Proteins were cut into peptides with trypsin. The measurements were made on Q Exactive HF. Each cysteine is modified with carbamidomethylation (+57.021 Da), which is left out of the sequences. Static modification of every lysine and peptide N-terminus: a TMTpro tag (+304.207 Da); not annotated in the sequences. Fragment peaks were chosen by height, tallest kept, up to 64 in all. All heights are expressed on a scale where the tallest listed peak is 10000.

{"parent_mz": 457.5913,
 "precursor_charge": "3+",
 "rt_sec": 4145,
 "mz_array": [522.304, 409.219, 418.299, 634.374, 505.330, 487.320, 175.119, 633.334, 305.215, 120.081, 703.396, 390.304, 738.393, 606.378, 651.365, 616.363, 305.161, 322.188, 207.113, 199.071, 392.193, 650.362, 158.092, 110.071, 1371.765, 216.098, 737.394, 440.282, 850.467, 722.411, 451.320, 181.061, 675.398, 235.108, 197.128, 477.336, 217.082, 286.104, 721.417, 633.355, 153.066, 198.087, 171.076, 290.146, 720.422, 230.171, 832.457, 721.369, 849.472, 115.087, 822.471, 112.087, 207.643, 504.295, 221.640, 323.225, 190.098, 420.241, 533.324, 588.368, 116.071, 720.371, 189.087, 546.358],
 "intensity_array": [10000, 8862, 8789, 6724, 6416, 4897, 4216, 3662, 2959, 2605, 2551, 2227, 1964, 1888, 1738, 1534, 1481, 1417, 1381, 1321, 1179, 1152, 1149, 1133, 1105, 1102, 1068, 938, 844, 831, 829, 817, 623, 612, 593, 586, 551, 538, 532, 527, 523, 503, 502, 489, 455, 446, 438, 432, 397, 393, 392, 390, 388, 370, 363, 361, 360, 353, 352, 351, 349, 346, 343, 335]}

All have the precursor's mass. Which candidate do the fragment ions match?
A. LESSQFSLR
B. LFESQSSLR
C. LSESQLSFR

LSESQLSFR (C). b and y ions matched in the spectrum: 8 for A, 2 for B and 10 for C.

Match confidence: near certain, 99%
Peak identities: 112.087 R-NH3 immonium; 120.081 F immonium; 158.092 y1-NH3; 175.119 y1; 189.087 internal-SE-CO; 198.087 internal-SQ-H2O; 199.071 internal-SE-H2O; 207.113 internal-SF-CO; 216.098 internal-SQ; 217.082 internal-SE; 235.108 internal-SF; 305.161 y2-NH3; 305.215 whole tag; 322.188 y2; 390.304 a1; 392.193 y3-NH3; 409.219 y3; 418.299 b1; 477.336 a2; 487.320 b2-H2O; 504.295 y4-H2O; 505.330 b2; 522.304 y4; 606.378 a3; 616.363 b3-H2O; 633.334 y5-NH3; 634.374 b3; 650.362 y5; 703.396 b4-H2O; 720.371 y6-NH3; 737.394 y6; 849.472 b5